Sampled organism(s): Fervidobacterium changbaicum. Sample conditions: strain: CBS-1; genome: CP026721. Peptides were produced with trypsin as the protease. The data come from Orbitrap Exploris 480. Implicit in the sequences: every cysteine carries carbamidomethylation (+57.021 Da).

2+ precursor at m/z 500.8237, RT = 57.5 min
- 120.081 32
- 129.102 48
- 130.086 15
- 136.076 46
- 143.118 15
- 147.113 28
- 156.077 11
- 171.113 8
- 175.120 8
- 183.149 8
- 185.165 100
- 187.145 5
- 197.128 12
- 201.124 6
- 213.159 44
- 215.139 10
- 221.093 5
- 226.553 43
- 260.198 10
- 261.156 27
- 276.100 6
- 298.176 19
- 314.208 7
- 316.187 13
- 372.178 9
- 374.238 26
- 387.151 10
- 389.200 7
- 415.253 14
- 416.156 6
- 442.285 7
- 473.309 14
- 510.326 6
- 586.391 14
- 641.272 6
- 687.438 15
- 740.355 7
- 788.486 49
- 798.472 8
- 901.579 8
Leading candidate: VLTTLVLNK (confidence 0.99)
Formula: C46H85N11O13 | Calculated monoisotopic mass: 999.6328 Da | Explained intensity: 66% | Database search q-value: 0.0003 | Protein match: Chaperonin GroEL (groL, A0ABX5QTC8) | Protein positions: 256-264 | Neutral mass: 999.633 Da | Order taken from the database: none
Ions assigned:
- 120.081 32 [n/a]
- 129.102 48 [y1-H2O]
- 130.086 15 [y1-NH3]
- 136.076 46 [n/a]
- 143.118 15 [n/a]
- 147.113 28 [y1]
- 156.077 11 [n/a]
- 171.113 8 [n/a]
- 175.120 8 [n/a]
- 183.149 8 [n/a]
- 185.165 100 [a2]
- 187.145 5 [int(LT-CO)]
- 197.128 12 [int(LT-H2O)]
- 201.124 6 [n/a]
- 213.159 44 [b2]
- 215.139 10 [int(LT)]
- 221.093 5 [n/a]
- 226.553 43 [n/a]
- 260.198 10 [n/a]
- 261.156 27 [y2]
- 276.100 6 [n/a]
- 298.176 19 [int(LTT-H2O)]
- 314.208 7 [b3]
- 316.187 13 [int(LTT)]
- 372.178 9 [n/a]
- 374.238 26 [y3]
- 387.151 10 [n/a]
- 389.200 7 [n/a]
- 415.253 14 [b4]
- 416.156 6 [n/a]
- 442.285 7 [y8-H2O 2+]
- 473.309 14 [y4]
- 510.326 6 [b5-H2O]
- 586.391 14 [y5]
- 641.272 6 [n/a]
- 687.438 15 [y6]
- 740.355 7 [n/a]
- 788.486 49 [y7]
- 798.472 8 [n/a]
- 901.579 8 [y8]